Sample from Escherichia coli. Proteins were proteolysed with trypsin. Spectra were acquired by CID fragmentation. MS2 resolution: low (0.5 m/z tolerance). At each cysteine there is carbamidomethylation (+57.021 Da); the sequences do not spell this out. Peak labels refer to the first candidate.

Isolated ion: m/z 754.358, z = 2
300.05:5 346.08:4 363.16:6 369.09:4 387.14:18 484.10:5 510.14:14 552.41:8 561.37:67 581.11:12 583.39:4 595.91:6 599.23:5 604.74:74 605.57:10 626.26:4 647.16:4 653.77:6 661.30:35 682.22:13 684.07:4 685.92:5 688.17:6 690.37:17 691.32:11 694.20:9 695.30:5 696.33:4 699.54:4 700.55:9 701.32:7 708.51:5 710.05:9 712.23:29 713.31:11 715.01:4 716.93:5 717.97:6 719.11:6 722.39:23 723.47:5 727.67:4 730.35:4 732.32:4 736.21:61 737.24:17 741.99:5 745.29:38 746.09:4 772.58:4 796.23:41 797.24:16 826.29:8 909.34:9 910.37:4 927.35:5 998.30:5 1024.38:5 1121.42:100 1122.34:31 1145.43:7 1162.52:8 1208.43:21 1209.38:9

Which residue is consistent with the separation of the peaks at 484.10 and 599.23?
A residue mass of 115.03, that of aspartate (D), matches the observed gap of 115.13.

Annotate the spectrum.
363.16: y(3) +TSR, 510.14: y(4) +M(ox), 682.22: y(6) +TA, 796.23: y(7) +N, 909.34: y(8) +I, 1024.38: y(9) +D, 1121.42: y(10) +P, 561.37: y(10)++, 1208.43: y(11) +S, 604.74: y(11)++, 661.30: y(12)++ +I, 300.05: b(3) +GEI, 387.14: b(4) +S, 484.10: b(5) +P, 599.23: b(6) +D, 712.23: b(7) +I, 826.29: b(8) +N, 927.35: b(9) +T, 998.30: b(10) +A, 1145.43: b(11) +M(ox), 346.08: y(3)-NH3, 369.09: b(4)-H2O, 694.20: b(7)-H2O, 581.11: b(6)-H2O or y(5), 745.29: parent-H2O++, 713.31: b(7) isotope, 797.24: y(7) isotope, 1122.34: y(10) isotope, 1209.38: y(11) isotope

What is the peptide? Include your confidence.
- GEISPDINTAM(ox)TSR, probability 0.99

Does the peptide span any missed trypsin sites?
No site was missed.